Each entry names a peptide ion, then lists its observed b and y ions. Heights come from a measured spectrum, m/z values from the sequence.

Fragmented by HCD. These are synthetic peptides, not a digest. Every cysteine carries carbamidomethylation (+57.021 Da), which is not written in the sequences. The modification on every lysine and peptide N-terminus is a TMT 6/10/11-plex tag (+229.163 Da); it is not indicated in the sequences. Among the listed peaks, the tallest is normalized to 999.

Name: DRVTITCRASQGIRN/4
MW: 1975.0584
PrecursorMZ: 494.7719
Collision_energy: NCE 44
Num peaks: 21
133.061 340 y1
251.153 500 b2++
289.162 80 y2
345.197 999 b1
351.211 210 b4++
407.753 140 b5++
411.231 110 b8+++
451.252 80 y8++
458.277 430 b6++
459.267 539 y4
463.921 80 b10+++
506.607 310 b11+++
525.614 300 b12+++
538.292 190 b7++
563.309 150 b13+++
581.791 310 y10++
587.326 180 y5
674.358 200 y6
688.857 90 y12++
745.395 210 y7
787.917 100 b12++

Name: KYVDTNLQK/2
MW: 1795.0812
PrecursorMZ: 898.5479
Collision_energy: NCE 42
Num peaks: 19
376.276 739 y1
482.797 200 b4++
504.334 440 y2
533.321 60 b5++
587.428 999 b1
590.342 190 b6++
617.418 200 y3
731.461 130 y4
750.491 470 b2
832.509 340 y5
849.560 230 b3
947.536 110 y6
964.587 819 b4
1046.604 80 y7
1065.635 100 b5
1179.677 350 b6
1209.668 140 y8
1292.761 90 b7
1420.820 90 b8

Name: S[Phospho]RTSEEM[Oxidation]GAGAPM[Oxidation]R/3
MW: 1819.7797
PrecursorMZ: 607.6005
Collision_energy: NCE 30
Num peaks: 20
175.119 669 y1
277.138 160 b2++
327.662 180 b3++
371.178 180 b4++
397.169 120 b1
419.207 589 y3
435.700 509 b5++
500.221 999 b6++
547.266 889 y5
553.270 919 b2
573.739 659 b7++
618.303 320 y6
637.768 490 b9++
666.279 200 b10++
675.324 669 y7
701.797 739 b11++
712.816 140 y13++
822.360 200 y8
823.841 220 b13++
951.402 120 y9

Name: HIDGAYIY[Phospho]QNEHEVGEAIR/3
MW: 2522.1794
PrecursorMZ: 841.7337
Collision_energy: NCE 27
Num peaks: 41
175.119 480 y1
359.240 420 y3
362.203 100 b5++
367.229 250 b1
443.735 420 b6++
455.741 430 y8++
480.313 250 b2
500.277 150 b7++
520.262 130 y9++
545.304 709 y5
577.283 230 y10++
595.340 999 b3
621.792 340 b8++
641.313 170 y11++
644.373 579 y6
723.399 310 b5
742.842 170 b10++
762.828 529 y12++
773.415 599 y7
807.364 360 b11++
819.370 380 y13++
875.893 360 b12++
886.462 579 b6
900.901 150 y14++
910.474 470 y8
940.414 619 b13++
964.931 949 y16++
989.949 500 b14++
999.546 370 b7
1018.459 130 b15++
1022.444 140 y17++
1039.517 160 y9
1078.986 170 y18++
1082.981 360 b16++
1118.499 150 b17++
1153.560 220 y10
1175.041 270 b18++
1281.618 150 y11
1370.634 80 b9
1524.648 160 y12
1613.720 110 b11